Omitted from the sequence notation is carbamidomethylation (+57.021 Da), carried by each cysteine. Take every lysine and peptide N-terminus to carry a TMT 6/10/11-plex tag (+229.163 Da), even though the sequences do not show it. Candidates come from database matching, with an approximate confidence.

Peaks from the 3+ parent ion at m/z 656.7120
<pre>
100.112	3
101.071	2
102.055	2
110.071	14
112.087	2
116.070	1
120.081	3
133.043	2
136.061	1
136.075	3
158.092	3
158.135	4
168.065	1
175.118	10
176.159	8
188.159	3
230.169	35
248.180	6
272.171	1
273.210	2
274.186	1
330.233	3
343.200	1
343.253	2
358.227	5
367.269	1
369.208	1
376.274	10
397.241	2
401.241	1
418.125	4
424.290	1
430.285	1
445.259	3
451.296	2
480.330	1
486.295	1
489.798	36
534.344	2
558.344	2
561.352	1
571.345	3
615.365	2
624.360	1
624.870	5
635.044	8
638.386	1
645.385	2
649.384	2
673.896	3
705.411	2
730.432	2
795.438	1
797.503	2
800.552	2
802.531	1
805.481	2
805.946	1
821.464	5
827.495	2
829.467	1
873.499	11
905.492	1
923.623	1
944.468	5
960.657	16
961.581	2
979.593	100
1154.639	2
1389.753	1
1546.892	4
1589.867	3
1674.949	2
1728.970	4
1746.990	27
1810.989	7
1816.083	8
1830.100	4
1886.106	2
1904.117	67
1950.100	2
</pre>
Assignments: {"376.274": "y1", "367.269": "y2(2+)", "424.290": "y3(2+)", "960.657": "y4", "805.946": "y10(2+)", "358.227": "b1", "445.259": "b2", "558.344": "b3", "615.365": "b4", "1546.892": "y10-CH4SO", "944.468": "b7-CH4SO", "330.233": "a1", "101.071": "Q immonium", "230.169": "cleaved tag"}
Ranking:
  QSLGM(ox)MDLNKK 0.50
  QSLGMM(ox)DLNKK 0.40
The doubt is over which residue is modified.
Organism: Nematostella vectensis | Neutral mass: 1967.114 Da

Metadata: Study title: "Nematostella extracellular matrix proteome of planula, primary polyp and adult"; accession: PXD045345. Taxon: Nematostella vectensis. Experimental condition: material: decellularized mesoglea (extracellular matrix). Proteins were cut into peptides with trypsin. MS used: Q Exactive.